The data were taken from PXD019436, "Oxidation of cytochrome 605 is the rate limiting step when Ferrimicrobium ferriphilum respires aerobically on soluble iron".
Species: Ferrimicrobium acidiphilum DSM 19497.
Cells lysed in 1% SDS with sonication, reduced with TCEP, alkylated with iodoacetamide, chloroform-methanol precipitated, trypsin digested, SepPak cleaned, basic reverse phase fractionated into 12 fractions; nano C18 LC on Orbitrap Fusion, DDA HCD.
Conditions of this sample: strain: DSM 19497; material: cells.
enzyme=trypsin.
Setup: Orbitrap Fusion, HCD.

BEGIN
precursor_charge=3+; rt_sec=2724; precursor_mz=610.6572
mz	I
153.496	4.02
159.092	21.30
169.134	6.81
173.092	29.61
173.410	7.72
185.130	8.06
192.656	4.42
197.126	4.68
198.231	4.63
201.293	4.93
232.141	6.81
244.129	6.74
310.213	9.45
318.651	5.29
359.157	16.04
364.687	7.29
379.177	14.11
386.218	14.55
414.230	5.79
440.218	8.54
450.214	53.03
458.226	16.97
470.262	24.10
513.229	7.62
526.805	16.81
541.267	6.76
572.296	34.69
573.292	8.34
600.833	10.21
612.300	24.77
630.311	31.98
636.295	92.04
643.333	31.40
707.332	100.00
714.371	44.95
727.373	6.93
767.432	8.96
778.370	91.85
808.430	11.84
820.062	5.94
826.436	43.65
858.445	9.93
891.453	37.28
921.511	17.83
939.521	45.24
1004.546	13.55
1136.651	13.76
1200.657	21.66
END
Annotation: y2 +GR = 232.141; y3 +M(+15.99) = 379.177; y4 +A = 450.214; y5 +W = 636.295; y5(2+) = 318.651; y6 +A = 707.332; y7 +A = 778.370; y8 +L = 891.453; y9 +L = 1004.546; y11 +PV = 1200.657; y11(2+) = 600.833; b2 +TA = 173.092; b3 +A = 244.129; b4 +D = 359.157; b5 +V = 458.226; b7 +TA = 630.311; b9 +PV = 826.436; b10 +L = 939.521; y4-CH4SO = 386.218; y5-CH4SO = 572.296; y6-CH4SO = 643.333; y7-CH4SO = 714.371; b5-H2O = 440.218; b6-H2O = 541.267; b7-H2O = 612.300; b9-H2O = 808.430; b10-H2O = 921.511; internal LA = 185.130; internal PVL = 310.213; immonium W = 159.092
Candidates:
1) TAADVTAPVLLAAWAM(+15.99)GR (confidence 99%)
Modified residues: oxidation on M16
Calculated mass: 1828.9506 Da
Backbone bonds with an ion: 13 of 17
Protein match: Prolipoprotein diacylglyceryl transferase (lgt, A0A0D8FWM8)
Protein's organism: Ferrimicrobium acidiphilum
Precursor neutral mass: 1828.950 Da
Stretches of unproven order: T1-A2, T6-A7, P8-V9, G17-R18